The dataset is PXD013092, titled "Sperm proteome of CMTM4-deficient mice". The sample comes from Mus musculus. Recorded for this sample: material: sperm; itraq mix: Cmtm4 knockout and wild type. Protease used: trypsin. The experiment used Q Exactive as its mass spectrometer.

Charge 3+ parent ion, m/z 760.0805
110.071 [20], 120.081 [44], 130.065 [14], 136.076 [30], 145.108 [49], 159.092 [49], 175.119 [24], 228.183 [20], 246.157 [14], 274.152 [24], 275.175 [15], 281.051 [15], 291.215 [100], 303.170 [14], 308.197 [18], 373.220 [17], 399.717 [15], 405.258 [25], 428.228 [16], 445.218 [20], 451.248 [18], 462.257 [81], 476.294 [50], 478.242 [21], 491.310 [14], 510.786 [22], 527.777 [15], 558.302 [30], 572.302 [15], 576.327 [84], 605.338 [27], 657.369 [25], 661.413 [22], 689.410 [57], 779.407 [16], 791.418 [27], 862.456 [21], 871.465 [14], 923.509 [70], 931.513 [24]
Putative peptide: (+144.10)-EVYK(+144.10)DPPLWAWEANK(+144.10) (very high, 99%)
PTMs: an iTRAQ 4-plex tag on the N-terminus, an iTRAQ 4-plex tag on K4 and an iTRAQ 4-plex tag on K15
Error: +1.6 ppm
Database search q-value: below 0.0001
Source protein: Sperm microtubule inner protein 6 (SPMIP6, Q2MH31)
Location: 27-41
Taxon: Mus musculus
Precursor neutral mass: 2277.220 Da
Residues whose order the peaks leave open: Y3-D5, P7-W9
Assigned peaks: Imm-Y at 136.08, intact tag at 145.11, Imm-W at 159.09, a1 at 246.16, b1 at 274.15, y1 at 291.22, y4^2+ at 303.17, PPL internal at 308.20, b2 at 373.22, y2 at 405.26, b5^2+ at 462.26, y3 at 476.29, b6^2+ at 510.79, y8-H2O^2+ at 572.30, y4 at 605.34, y5 at 791.42, y6 at 862.46, b5 at 923.51